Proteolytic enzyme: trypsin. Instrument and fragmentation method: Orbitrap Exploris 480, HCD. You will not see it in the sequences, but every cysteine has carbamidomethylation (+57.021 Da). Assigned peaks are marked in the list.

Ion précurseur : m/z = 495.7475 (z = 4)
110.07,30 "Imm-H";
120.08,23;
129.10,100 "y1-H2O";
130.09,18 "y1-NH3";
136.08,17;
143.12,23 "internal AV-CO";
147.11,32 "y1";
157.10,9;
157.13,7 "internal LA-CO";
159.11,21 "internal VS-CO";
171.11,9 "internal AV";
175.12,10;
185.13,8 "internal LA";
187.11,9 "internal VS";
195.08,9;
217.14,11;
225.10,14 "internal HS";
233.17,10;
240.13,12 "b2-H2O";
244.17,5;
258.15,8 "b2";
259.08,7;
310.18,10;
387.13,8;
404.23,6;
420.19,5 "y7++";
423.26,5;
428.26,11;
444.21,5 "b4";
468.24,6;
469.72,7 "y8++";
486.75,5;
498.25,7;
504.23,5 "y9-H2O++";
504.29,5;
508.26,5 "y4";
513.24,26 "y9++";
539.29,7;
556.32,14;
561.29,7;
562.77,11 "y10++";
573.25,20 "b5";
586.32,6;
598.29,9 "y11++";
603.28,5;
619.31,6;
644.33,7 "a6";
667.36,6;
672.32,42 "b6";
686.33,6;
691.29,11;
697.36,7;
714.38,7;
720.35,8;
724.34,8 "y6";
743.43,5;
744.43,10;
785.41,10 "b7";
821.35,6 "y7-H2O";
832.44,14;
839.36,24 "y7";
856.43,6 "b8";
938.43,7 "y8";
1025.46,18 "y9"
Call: KEDAEVLAVSVDSEHSHK - 0.99
Modifications: none; Molecular formula: C83H134N24O32; Theoretical neutral mass: 1978.9596 Da; Precursor error: +0.7 ppm; Explained intensity: 64%; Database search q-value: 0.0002; Precursor neutral mass: 1978.961 Da; Residues whose order the peaks leave open: K1-E2, D3-A4, S13-E14, H15-H17